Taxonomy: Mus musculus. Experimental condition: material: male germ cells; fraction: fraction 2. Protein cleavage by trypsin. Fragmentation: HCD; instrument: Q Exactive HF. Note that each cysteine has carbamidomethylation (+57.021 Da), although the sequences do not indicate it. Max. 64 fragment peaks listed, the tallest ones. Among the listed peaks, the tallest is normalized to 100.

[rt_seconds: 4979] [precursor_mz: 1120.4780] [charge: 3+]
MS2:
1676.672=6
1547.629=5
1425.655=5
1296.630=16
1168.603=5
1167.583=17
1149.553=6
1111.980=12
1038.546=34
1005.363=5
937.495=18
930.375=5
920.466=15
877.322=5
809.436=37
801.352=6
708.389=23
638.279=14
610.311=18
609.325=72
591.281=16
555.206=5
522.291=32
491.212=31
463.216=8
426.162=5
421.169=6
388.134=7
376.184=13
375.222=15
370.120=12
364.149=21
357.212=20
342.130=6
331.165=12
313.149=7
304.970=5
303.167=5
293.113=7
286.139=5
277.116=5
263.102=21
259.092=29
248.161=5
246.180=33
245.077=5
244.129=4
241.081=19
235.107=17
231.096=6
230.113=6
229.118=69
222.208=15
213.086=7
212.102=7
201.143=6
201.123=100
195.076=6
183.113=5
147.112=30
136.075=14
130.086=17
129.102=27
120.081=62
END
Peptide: DLFDFYEQMDKDEEEEEETQTVSFEVK (confidence 99%)
Elemental formula: C146H211N31O58S
Calculated mass: 3358.4235 Da
Mass error: -3.4 ppm
Cleavages seen: 19 of 26
Observed mass: 3358.412 Da
Order not fixed by the main ion series: D1-L2, Y6-E7, Q8-D12
Peak identities: 147.11 is y1 +K, 246.18 is y2 +V, 375.22 is y3 +E, 522.29 is y4 +F, 609.33 is y5 +S, 708.39 is y6 +V, 809.44 is y7 +T, 937.50 is y8 +Q, 1038.55 is y9 +T, 1167.58 is y10 +E, 1296.63 is y11 +E, 1425.66 is y12 +E, 229.12 is b2 +DL, 376.18 is b3 +F, 491.21 is b4 +D, 638.28 is b5 +F, 930.38 is b7 +YE, 1547.63 is b12, 1676.67 is b13 +E, 129.10 is y1-H2O, 130.09 is y1-NH3, 357.21 is y3-H2O, 920.47 is y8-NH3, 201.12 is a2, 463.22 is a4, 212.10 is internal TQ-H2O, 213.09 is internal ET-H2O, 230.11 is internal TQ, 231.10 is internal ET, 235.11 is internal SF, 241.08 is internal EE-H2O, 244.13 is internal DK, 245.08 is internal DE, 259.09 is internal EE, 263.10 is internal FD, 277.12 is internal FE, 293.11 is internal YE, 364.15 is internal SFE, 370.12 is internal EEE-H2O, 388.13 is internal EEE, 421.17 is internal YEQ, 426.16 is internal DFY, 555.21 is internal DFYE, 120.08 is F immonium, 136.08 is Y immonium